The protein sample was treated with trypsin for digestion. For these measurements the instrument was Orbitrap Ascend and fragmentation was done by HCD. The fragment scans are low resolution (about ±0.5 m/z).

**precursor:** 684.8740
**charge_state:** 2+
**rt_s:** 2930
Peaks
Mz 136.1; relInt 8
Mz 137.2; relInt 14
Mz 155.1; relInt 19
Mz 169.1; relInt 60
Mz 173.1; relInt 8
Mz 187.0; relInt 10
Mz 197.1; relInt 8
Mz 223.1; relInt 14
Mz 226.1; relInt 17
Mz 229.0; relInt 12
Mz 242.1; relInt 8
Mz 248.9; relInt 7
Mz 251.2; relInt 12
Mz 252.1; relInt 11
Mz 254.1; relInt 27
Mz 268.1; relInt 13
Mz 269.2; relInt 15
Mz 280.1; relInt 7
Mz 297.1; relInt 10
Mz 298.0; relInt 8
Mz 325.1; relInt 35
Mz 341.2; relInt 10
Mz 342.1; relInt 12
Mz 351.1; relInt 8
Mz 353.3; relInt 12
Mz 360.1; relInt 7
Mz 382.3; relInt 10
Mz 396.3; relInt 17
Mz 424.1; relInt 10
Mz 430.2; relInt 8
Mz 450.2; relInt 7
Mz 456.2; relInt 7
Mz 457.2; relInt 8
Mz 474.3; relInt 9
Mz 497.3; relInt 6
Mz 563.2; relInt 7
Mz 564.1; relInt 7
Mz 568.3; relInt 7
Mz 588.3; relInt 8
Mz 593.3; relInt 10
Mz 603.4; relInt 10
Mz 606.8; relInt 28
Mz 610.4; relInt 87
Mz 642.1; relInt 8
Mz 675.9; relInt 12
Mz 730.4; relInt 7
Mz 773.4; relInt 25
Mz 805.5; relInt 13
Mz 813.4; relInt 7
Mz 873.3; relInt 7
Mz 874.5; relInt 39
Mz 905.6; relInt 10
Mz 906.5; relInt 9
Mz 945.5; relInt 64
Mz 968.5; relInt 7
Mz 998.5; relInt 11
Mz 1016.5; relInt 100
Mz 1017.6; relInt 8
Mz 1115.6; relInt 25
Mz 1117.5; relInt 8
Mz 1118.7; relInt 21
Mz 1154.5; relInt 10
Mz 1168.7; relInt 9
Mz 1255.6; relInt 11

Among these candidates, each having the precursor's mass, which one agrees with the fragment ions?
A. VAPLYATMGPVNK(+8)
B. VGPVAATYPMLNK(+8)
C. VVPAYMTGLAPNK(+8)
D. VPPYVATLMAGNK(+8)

Answer: B
Matching b and y ions: 3 for A, 13 for B, 2 for C and 5 for D.

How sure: confident, 99%
Ion assignments:
155.1 → y1
269.2 → y2
382.3 → y3
610.4 → y5
773.4 → y6
874.5 → y7
945.5 → y8
1016.5 → y9
1115.6 → y10
606.8 → y11²⁺
254.1 → b3
353.3 → b4
424.1 → b5
137.2 → y1-H2O
251.2 → y2-H2O
593.3 → y5-NH3
998.5 → y9-H2O
226.1 → a3
325.1 → a4
396.3 → a5
568.3 → a7
675.9 → precursor-H2O²⁺
136.1 → imm. Y
1017.6 → y9 isotope